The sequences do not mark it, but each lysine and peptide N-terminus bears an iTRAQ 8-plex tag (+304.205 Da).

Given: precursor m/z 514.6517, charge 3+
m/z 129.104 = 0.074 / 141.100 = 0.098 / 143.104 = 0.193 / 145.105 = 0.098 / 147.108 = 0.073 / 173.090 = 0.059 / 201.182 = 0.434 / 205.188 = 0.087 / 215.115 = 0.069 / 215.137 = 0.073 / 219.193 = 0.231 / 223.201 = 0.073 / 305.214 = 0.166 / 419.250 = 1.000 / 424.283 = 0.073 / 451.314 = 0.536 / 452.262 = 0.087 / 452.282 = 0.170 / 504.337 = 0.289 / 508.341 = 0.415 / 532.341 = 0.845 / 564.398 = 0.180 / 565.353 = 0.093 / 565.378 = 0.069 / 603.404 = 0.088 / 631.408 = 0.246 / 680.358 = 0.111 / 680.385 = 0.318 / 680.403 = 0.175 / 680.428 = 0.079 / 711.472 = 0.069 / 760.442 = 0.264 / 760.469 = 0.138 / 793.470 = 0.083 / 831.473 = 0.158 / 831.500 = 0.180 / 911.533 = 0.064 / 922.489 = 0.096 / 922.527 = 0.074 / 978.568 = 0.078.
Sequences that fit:
* NLVEAFLK: 99%
Modifications: only the fixed ones; Chemical formula: C58[13C]14H120N16[15N]2O18; Calculated monoisotopic mass: 1540.9438 Da; Backbone bonds with an ion: 7 of 7; Precursor neutral mass: 1540.933 Da; Residues whose order the peaks leave open: none
Assignments:
* 305.214 = tag ion
* 419.250 = b1
* 451.314 = y1
* 504.337 = a2
* 532.341 = b2
* 564.398 = y2
* 603.404 = a3
* 631.408 = b3
* 711.472 = y3
* 760.442 = b4
* 831.500 = b5
* 911.533 = y5
* 978.568 = b6

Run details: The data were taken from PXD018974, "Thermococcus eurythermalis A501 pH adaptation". The sample is from Thermococcus eurythermalis. Sample conditions: strain: A501; material: cells; medium: Thermococcales rich medium; time: mid-exponential phase; mixed conditions: pH 4, pH 7 (control), pH 9; genome: CP008887-CP008888. Cleaved with trypsin. The mass spectrometer was TripleTOF 5600.